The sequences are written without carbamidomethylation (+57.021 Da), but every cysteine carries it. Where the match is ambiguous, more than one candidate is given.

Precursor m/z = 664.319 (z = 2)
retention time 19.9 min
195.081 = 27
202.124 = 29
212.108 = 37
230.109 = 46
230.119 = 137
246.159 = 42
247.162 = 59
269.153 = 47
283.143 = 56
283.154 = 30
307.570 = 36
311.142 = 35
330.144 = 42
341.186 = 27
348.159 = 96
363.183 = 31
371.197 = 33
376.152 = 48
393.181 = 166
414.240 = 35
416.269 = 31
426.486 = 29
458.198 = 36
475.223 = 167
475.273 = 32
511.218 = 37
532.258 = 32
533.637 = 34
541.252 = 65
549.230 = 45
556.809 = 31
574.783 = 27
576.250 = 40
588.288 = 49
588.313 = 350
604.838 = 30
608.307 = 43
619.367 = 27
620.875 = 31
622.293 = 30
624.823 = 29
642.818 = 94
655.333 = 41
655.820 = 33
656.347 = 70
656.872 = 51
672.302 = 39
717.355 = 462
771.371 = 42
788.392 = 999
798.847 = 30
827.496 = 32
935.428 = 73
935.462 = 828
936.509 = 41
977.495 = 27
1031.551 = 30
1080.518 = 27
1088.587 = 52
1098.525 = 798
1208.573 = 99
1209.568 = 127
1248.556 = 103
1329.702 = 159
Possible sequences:
  TQYFAELNDAR | 99%
Modified residues: none
Molecular formula: C58H86N16O20
Theoretical neutral mass: 1326.6204 Da
Fragment ions:
195.081 = 27 [?]
202.124 = 29 [?]
212.108 = 37 [?]
230.109 = 46 [?]
230.119 = 137 [?]
246.159 = 42 [y2]
247.162 = 59 [?]
269.153 = 47 [?]
283.143 = 56 [YF-CO internal]
283.154 = 30 [?]
307.570 = 36 [?]
311.142 = 35 [YF internal]
330.144 = 42 [FAE-H2O internal]
341.186 = 27 [?]
348.159 = 96 [FAE internal]
363.183 = 31 [?]
371.197 = 33 [?]
376.152 = 48 [b3-NH3]
393.181 = 166 [b3]
414.240 = 35 [?]
416.269 = 31 [?]
426.486 = 29 [?]
458.198 = 36 [y4-NH3]
475.223 = 167 [y4]
475.273 = 32 [?]
511.218 = 37 [YFAE internal]
532.258 = 32 [?]
533.637 = 34 [?]
541.252 = 65 [y9-NH3 2+]
549.230 = 45 [?]
556.809 = 31 [?]
574.783 = 27 [?]
576.250 = 40 [?]
588.288 = 49 [?]
588.313 = 350 [y5]
604.838 = 30 [?]
608.307 = 43 [?]
619.367 = 27 [?]
620.875 = 31 [?]
622.293 = 30 [?]
624.823 = 29 [?]
642.818 = 94 [?]
655.333 = 41 [?]
655.820 = 33 [?]
656.347 = 70 [?]
656.872 = 51 [?]
672.302 = 39 [?]
717.355 = 462 [y6]
771.371 = 42 [y7-NH3]
788.392 = 999 [y7]
798.847 = 30 [?]
827.496 = 32 [?]
935.428 = 73 [?]
935.462 = 828 [y8]
936.509 = 41 [?]
977.495 = 27 [?]
1031.551 = 30 [?]
1080.518 = 27 [y9-H2O]
1088.587 = 52 [?]
1098.525 = 798 [y9]
1208.573 = 99 [y10-H2O]
1209.568 = 127 [y10-NH3]
1248.556 = 103 [?]
1329.702 = 159 [?]

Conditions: The proteins underwent trypsin digestion. The instrument in this experiment was timsTOF Pro.